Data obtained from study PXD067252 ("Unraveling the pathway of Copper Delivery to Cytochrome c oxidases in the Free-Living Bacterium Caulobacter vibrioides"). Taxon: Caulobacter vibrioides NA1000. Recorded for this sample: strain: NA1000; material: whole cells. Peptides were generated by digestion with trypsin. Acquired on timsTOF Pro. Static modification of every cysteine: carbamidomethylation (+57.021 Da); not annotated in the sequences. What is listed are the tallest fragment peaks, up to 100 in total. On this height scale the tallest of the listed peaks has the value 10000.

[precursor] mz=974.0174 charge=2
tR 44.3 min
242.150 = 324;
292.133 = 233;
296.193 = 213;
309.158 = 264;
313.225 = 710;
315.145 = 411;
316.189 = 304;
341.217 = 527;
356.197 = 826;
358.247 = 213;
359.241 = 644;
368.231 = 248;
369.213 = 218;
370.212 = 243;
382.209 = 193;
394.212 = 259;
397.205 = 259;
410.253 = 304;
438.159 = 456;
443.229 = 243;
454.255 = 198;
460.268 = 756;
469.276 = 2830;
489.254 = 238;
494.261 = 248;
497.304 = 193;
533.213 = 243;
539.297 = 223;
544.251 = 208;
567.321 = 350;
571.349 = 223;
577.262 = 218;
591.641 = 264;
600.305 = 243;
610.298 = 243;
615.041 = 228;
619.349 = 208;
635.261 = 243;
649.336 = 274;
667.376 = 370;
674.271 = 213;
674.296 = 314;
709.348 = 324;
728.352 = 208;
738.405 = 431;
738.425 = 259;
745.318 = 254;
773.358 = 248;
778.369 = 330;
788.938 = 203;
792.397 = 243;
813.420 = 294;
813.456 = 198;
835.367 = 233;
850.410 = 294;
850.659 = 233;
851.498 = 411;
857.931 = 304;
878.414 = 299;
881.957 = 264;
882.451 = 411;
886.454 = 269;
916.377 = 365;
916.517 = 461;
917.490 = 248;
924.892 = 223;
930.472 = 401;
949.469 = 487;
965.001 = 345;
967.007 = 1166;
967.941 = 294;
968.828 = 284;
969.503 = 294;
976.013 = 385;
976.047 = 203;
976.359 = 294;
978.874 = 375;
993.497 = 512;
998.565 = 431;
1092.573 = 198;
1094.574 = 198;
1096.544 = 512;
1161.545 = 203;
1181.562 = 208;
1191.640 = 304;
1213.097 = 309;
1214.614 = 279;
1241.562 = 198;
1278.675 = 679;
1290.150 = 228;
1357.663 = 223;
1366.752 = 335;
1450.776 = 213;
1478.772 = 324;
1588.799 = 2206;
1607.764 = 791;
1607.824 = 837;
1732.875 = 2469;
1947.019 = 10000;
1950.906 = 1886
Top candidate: no peptide assigned
Precursor neutral mass: 1946.020 Da